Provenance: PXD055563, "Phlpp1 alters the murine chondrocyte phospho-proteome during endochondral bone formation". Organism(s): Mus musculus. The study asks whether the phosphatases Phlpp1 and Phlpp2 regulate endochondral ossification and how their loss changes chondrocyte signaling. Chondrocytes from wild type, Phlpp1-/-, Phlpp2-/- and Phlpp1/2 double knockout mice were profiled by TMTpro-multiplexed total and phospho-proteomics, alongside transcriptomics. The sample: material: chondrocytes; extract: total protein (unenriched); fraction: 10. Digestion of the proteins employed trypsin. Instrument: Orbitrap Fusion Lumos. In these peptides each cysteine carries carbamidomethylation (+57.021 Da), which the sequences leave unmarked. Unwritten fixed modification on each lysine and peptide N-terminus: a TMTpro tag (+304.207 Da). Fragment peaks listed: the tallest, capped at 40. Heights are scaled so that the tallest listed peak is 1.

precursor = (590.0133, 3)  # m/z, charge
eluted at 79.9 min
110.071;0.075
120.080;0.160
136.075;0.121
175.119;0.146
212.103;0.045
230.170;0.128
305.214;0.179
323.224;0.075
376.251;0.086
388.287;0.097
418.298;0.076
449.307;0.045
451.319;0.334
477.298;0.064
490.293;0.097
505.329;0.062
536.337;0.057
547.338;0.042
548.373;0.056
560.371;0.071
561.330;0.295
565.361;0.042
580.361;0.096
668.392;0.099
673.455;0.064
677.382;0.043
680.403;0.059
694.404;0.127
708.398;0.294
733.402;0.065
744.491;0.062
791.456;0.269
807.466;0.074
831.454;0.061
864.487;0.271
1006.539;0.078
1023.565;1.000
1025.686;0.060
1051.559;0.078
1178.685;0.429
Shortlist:
1. GQAFVGLPNEK 0.99
Mass error: +0.3 ppm; Bond coverage: 9 of 10; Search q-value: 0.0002; Protein: RNA-binding region-containing protein 3 (Rnpc3, Q3UZ01); Organism: Mus musculus; Neutral mass: 1767.018 Da; Order not shown by the fragments: G1-Q2
What each peak is: imm. F = 120.080, tag ion = 305.214, y1 = 451.319, b2 = 490.293, b3 = 561.330, y2 = 580.361, y3-NH3 = 677.382, a4 = 680.403, y3 = 694.404, b4 = 708.398, y4 = 791.456, b5 = 807.466, b6 = 864.487